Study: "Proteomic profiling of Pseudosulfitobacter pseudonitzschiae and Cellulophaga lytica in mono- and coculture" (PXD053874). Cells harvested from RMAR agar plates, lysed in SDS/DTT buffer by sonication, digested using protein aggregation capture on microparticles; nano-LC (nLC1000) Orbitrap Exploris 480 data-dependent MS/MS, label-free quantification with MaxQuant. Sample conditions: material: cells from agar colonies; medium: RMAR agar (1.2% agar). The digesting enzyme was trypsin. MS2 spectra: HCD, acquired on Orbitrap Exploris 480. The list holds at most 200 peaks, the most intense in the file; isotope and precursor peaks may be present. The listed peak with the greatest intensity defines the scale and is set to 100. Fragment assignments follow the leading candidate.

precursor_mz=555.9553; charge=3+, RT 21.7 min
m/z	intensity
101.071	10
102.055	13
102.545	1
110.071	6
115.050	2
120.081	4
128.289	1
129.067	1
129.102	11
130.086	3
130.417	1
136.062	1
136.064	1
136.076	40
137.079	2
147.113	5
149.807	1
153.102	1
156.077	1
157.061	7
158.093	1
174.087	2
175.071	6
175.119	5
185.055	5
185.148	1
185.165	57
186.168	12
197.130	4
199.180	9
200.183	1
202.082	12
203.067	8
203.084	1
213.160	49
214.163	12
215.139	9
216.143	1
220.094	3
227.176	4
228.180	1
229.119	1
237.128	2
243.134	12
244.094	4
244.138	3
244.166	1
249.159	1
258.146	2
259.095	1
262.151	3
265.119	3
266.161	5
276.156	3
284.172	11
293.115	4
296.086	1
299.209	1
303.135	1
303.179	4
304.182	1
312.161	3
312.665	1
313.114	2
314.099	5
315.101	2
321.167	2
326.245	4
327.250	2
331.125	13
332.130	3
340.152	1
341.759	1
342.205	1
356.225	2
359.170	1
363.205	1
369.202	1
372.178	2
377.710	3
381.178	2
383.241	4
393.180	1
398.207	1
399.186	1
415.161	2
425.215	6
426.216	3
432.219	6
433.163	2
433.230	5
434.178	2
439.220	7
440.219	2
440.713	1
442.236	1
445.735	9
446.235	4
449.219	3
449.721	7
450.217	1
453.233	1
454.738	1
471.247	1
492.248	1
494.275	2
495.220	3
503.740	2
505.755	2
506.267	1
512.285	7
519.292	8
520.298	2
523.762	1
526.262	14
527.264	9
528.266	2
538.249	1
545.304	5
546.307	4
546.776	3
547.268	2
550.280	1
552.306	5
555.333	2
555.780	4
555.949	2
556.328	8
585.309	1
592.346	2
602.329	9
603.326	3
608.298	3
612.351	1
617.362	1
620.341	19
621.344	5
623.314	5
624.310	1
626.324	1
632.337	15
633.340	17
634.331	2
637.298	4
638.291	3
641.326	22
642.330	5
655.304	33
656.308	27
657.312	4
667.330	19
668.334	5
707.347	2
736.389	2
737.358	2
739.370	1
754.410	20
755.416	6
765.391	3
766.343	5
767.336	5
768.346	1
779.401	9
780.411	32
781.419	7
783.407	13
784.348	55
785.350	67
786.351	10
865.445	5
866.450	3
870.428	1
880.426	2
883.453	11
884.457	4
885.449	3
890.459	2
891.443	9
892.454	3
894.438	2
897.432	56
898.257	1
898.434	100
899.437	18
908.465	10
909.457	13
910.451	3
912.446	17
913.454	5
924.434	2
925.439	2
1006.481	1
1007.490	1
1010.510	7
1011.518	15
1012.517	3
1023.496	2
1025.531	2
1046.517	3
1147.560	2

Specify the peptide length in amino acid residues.
The peptide has 14 residues.

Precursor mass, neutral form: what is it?
Multiplying (m/z − 1.00728) by 3 gives a neutral mass of 1664.844 Da.

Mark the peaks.
136.076 (imm Y), 641.326 (y5), 754.410 (y6), 620.341 (b6), 912.446 (b8), 783.407 (b7), 102.055 (imm E), 883.453 (y7), 129.102 (y1-18), 284.172 (y2), 602.329 (b6-18), 519.292 (b5), 512.285 (y4), 110.071 (imm H), 755.416 (y6 isotope), 147.113 (y1), 865.445 (y7-18), 266.161 (y2-18), 913.454 (b8 isotope), 642.330 (y5 isotope), 621.344 (b6 isotope), 623.314 (y5-18), 433.230 (y7-18(2+)), 884.457 (a8), 383.241 (y3), 377.710 (y6(2+)), 312.161 (y5-18(2+)), 1046.517 (y8), 765.391 (b7-18), 495.220 (int EEVH), 866.450 (y7-18 isotope), 130.086 (y1-17), 372.178 (int EIE), 321.167 (y5(2+)), 592.346 (a6), 894.438 (b8-18), 1147.560 (y9), 520.298 (b5 isotope), 494.275 (y4-18), 1025.531 (b9), 137.079 (imm Y isotope), 523.762 (y8(2+)), 550.280 (precursor-17(3+)), 471.247 (int IEEV), 312.665 (y5-18(2+) isotope), 299.209 (b3)

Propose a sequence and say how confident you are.
- KGIGYTYEIEEVHK - high, 99%
Further peaks fit a co-eluting peptide: VLIEETYSR, 2+, precursor 555.30. Ions: 175.119 (y1), 213.160 (b2), 262.151 (y2), 326.245 (b3), 425.215 (y3), 526.262 (y4), 655.304 (y5), 784.348 (y6), 897.432 (y7), 1010.510 (y8)